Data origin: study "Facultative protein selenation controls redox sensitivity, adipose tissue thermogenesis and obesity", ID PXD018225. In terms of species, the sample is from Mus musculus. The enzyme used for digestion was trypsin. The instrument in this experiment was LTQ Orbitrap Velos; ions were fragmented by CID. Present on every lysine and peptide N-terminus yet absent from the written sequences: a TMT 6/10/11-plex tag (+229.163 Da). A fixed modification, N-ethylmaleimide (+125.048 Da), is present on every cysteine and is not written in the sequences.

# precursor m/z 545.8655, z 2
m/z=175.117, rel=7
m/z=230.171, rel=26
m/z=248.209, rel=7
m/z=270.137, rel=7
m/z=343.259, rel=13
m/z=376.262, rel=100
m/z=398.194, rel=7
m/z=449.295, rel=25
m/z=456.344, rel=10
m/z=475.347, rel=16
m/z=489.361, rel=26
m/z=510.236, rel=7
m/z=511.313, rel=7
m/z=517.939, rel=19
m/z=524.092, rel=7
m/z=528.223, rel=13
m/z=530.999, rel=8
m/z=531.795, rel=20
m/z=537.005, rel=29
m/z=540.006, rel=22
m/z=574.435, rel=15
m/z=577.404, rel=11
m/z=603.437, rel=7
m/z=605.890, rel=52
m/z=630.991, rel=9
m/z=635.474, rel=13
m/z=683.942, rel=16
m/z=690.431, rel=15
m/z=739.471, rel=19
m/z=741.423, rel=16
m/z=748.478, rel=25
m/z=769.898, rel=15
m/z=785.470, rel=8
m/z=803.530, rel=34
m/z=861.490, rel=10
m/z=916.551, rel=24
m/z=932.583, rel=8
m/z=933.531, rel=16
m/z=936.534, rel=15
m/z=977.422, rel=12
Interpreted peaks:
- b5, 803.530
- whole tag, 230.171
- y6, 748.478
- b4, 690.431
- b1, 343.259
- b2, 456.344
- y1, 175.117
Proposed sequence: LIFSLLR (prob. 0.85) / something else (prob. 0.15)
Molecular formula: C50[13C]4H92N11[15N]O11; Monoisotopic mass: 1089.7113 Da; Precursor mass error: +4.7 ppm; Backbone bonds with an ion: 5 of 6; Residues whose order the peaks leave open: F3-S4